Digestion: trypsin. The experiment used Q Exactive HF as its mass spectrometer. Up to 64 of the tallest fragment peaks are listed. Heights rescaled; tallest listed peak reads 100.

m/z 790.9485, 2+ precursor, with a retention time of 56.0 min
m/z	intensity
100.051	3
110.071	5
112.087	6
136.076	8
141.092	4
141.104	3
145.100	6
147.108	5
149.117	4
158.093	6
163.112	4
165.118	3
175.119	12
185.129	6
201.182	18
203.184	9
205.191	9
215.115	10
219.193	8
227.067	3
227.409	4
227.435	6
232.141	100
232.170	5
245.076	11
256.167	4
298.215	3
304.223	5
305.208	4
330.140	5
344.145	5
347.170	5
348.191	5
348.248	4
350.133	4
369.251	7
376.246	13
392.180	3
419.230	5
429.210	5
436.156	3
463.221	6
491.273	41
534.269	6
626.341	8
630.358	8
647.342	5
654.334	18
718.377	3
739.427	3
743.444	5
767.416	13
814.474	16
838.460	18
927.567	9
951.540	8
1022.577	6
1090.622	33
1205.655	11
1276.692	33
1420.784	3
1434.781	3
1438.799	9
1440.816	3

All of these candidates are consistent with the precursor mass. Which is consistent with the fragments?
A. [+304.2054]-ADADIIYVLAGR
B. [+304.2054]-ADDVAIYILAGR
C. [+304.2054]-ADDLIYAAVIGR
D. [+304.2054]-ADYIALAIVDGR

D

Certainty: 99%
Ions assigned: y1 at 175.12 | y2 at 232.14 | y3 at 347.17 | y6 at 630.36 | y7 at 743.44 | y8 at 814.47 | y9 at 927.57 | y10 at 1090.62 | y11 at 1205.66 | b1 at 376.25 | b2 at 491.27 | b3 at 654.33 | b4 at 767.42 | b5 at 838.46 | b6 at 951.54 | b7 at 1022.58 | y1-NH3 at 158.09 | y2-NH3 at 215.12 | y3-NH3 at 330.14 | y4-NH3 at 429.21 | a1 at 348.25 | a3 at 626.34 | a4 at 739.43 | internal-IA at 185.13 | internal-ALA at 256.17 | internal-YIA at 348.19 | internal-IALA at 369.25 | internal-DYI at 392.18 | internal-DYIA at 463.22 | imm R-NH3 at 112.09 | imm Y at 136.08